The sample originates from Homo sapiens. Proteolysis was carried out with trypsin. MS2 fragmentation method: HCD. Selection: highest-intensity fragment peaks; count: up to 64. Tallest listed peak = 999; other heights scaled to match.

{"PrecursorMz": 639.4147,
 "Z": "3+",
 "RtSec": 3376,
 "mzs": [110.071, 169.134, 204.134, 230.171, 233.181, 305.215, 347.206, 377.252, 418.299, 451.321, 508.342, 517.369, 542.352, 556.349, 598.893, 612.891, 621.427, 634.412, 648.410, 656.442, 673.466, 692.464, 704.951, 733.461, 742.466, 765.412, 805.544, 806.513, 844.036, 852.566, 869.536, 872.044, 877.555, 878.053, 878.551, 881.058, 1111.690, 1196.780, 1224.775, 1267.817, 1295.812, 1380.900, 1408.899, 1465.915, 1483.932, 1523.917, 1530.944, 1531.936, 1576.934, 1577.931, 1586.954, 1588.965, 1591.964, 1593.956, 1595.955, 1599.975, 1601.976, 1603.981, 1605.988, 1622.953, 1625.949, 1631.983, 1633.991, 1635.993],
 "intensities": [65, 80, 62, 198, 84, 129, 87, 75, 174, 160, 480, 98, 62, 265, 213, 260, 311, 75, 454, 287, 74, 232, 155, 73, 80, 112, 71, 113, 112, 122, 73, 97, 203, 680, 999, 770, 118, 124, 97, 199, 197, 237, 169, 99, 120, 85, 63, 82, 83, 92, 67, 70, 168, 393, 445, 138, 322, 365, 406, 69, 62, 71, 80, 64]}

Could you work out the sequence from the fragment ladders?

The precursor, m/z 639.4147 with charge state 3+, has neutral mass 1915.222 Da.

y series from the C-terminal end, starting value H2O + H+ (19.018):
y1 451.321: +432.303 = K(+304.21)
y2 508.342: +57.021 = G
y3 621.427: +113.085 = L/I
y4 692.464: +71.037 = A
y5 805.544: +113.080 = L/I
Gap between the last y ion and the whole peptide (MH+): 1110.69 = a stretch that the mass alone does not identify

Reading the b ions from the N-terminus, with a proton (1.007) as the start:
b1 418.299: +417.292 = L/I with the terminal +304.21
b2 517.369: +99.070 = V
b3 673.466: +156.097 = R
b? 1111.690: +438.224 = a stretch that the mass alone does not identify
b? 1224.775: +113.085 = L/I
b? 1295.812: +71.037 = A
b? 1408.899: +113.087 = L/I
b? 1465.915: +57.016 = G
Difference between MH+ less water and the last b ion: 432.30 = K(+304.21)

These steps get as far as (tmtpro)-LVR(438.224 Da)LALGK(tmtpro), leaving the gaps open. Mass does not tell L from I, so L stands for either.

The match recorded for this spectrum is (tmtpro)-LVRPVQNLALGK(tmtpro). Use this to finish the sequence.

The gap of 438.224 is PVQN, calculated 438.223.
Peptide mass: 1915.223 Da (calculated).

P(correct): 99%
Identified fragments: y_2 (508.342); b_9++ (648.410); y_3 (621.427); b_3-NH3 (656.442); b_7++ (556.349); b_8++ (612.891); a_10 (1380.900); y_4 (692.464); a_9 (1267.817); b_9 (1295.812); b_1 (418.299); b_10 (1408.899); y_1 (451.321); b_10++ (704.951); cleaved tag (305.215); a_8 (1196.780); b_5-NH3 (852.566); b_7 (1111.690); b_11 (1465.915); b_2 (517.369); b_8 (1224.775); b_4-NH3++ (377.252); b_3 (673.466); b_11++ (733.461); y_5 (805.544)